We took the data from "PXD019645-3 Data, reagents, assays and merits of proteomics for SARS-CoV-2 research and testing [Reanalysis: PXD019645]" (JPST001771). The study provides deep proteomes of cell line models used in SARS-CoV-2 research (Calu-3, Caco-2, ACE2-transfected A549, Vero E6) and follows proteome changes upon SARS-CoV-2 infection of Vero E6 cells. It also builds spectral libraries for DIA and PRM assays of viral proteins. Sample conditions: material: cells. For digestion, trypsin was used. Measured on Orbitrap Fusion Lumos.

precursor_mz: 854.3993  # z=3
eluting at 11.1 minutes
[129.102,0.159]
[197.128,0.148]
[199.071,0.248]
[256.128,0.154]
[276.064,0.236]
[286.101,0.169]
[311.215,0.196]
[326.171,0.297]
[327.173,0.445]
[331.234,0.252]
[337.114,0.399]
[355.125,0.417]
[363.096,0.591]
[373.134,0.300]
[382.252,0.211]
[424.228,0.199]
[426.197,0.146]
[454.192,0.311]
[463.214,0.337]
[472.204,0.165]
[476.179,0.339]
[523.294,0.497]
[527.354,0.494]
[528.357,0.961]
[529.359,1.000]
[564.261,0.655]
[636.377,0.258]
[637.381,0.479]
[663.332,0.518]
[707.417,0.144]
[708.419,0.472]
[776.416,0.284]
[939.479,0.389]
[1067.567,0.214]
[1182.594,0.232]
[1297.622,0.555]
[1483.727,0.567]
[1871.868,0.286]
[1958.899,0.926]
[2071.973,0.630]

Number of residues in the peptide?
Residues: 24.

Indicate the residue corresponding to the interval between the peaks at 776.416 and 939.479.
The separation is 163.063, consistent with tyrosine (Y) at residue mass 163.063.

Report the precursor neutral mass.
It comes to 2560.176 Da, via (m/z − 1.00728) × 3.

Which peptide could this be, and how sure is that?
ESSSVLSC[Carbamidomethyl]DISVDDKYIVTGSGDK 99%

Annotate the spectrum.
y5 463.21
y6 564.26
y7 663.33
y8 776.42
y9 939.48
y10 1067.57
y11 1182.59
y12 1297.62
y14 1483.73
y17 1871.87
y18 1958.90
y19 2071.97
y1-H2O 129.10
b2-H2O 199.07
b3-H2O 286.10
b4-H2O 373.13
b5-H2O 472.20
int(C[Carbamidomethyl]D) 276.06
int(SC[Carbamidomethyl]D) 363.10
int(LSC[Carbamidomethyl]D) 476.18

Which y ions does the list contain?
y5, y6, y7, y8, y9, y10, y11, y12, y14, y17, y18 and y19.

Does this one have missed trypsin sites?
1, namely after K15.